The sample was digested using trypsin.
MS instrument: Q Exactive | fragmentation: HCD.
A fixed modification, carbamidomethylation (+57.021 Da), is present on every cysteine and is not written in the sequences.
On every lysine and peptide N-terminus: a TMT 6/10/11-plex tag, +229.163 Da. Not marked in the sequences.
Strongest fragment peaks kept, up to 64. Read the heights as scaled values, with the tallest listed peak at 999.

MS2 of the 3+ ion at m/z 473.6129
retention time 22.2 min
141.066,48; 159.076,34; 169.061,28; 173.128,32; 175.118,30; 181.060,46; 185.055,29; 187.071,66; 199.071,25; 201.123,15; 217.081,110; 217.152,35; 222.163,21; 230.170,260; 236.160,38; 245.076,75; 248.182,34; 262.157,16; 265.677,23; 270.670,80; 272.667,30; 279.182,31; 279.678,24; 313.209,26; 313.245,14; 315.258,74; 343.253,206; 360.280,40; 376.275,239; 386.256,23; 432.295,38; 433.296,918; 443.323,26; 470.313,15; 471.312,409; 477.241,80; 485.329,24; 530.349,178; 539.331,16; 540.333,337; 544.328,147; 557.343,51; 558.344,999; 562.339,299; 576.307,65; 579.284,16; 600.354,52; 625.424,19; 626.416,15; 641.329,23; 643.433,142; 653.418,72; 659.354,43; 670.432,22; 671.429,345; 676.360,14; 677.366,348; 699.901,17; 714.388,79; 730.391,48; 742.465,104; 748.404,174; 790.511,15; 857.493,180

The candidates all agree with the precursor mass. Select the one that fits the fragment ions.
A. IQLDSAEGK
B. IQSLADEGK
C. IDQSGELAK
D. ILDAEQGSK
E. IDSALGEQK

Which one? B, IQSLADEGK. b and y ion matches: 7 for A, 12 for B, 3 for C, 2 for D and 2 for E.

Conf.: near certain, 99%
Fragment ions: AD-CO internal = 159.076, SL-CO internal = 173.128, AD internal = 187.071, SL internal = 201.123, DE-CO internal = 217.081, y2^2 = 217.152, cleaved tag = 230.170, DE internal = 245.076, y3-H2O^2 = 272.667, a1 = 315.258, b1 = 343.253, y1 = 376.275, y2 = 433.296, b2 = 471.312, a3 = 530.349, b3-H2O = 540.333, y3-H2O = 544.328, b3 = 558.344, y3 = 562.339, a4 = 643.433, b4-H2O = 653.418, y4-H2O = 659.354, b4 = 671.429, y4 = 677.366, y5-H2O = 730.391, b5 = 742.465, y5 = 748.404, b6 = 857.493